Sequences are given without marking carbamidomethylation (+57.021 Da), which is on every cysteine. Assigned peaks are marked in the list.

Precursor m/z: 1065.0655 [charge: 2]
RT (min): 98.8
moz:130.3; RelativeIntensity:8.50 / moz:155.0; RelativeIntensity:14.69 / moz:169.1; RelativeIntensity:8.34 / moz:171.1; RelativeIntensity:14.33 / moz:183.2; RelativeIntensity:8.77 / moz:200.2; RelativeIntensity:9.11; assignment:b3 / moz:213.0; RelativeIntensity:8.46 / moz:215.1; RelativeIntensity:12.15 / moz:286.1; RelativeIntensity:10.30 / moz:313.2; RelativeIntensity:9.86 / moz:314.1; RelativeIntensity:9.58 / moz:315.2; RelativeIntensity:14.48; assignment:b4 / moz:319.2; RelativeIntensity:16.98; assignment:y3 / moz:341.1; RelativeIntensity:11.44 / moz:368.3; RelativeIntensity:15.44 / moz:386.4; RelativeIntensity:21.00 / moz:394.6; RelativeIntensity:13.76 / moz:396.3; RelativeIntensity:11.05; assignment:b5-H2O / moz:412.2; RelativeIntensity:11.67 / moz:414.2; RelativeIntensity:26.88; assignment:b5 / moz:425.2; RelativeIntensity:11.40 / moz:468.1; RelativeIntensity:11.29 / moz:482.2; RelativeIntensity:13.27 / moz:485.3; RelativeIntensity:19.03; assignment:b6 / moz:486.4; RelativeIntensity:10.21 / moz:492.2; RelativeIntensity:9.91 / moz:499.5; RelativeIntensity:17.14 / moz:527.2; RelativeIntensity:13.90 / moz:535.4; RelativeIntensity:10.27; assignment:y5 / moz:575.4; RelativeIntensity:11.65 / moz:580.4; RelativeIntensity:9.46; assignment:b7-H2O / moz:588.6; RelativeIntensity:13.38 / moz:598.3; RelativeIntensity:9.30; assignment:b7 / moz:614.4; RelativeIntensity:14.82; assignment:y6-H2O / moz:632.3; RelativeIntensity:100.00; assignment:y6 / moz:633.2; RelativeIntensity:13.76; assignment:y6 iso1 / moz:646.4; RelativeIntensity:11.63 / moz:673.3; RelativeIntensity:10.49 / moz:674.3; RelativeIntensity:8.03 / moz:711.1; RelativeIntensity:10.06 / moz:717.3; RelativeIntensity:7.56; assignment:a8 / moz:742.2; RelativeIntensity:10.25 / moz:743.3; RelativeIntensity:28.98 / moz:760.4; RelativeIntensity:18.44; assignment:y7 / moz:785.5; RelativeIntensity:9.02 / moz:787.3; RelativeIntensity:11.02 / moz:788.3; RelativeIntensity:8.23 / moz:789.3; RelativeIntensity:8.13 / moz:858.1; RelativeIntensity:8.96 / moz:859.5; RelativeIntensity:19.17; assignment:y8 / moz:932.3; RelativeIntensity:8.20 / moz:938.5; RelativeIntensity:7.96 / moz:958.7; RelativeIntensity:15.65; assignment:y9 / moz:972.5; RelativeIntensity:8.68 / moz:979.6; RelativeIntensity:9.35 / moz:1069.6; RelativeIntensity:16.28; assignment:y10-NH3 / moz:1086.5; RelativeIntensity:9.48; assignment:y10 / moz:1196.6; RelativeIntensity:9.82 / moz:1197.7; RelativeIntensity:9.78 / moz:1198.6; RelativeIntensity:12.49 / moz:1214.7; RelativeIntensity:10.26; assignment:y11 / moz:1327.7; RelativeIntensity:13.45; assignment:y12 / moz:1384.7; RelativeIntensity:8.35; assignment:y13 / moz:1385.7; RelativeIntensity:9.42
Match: GAADVALFGIQQVVQPTDATK
Estimated confidence: 99%
Not ruled out: none in contention
Mods: none
Matched intensity: 43%
Protein: Phenylalanine--tRNA ligase beta subunit (pheT, I7G3K9)
Location: 581-601
Stretches of unproven order: G1-A3, T17-D18, A19-K21

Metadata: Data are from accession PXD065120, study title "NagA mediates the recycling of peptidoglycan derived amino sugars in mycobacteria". The sample was prepared from Mycolicibacterium smegmatis. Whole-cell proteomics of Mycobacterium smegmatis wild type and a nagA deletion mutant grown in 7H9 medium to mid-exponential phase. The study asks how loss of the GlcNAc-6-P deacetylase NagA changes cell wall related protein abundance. Recorded for this sample: material: whole cells; medium: Middlebrook 7H9; time: mid-exponential phase (OD600 0.8); genotype: nagA deletion mutant. The digest was prepared with trypsin. Acquired on Orbitrap Fusion. Expect fragment mass errors of up to 0.5 m/z.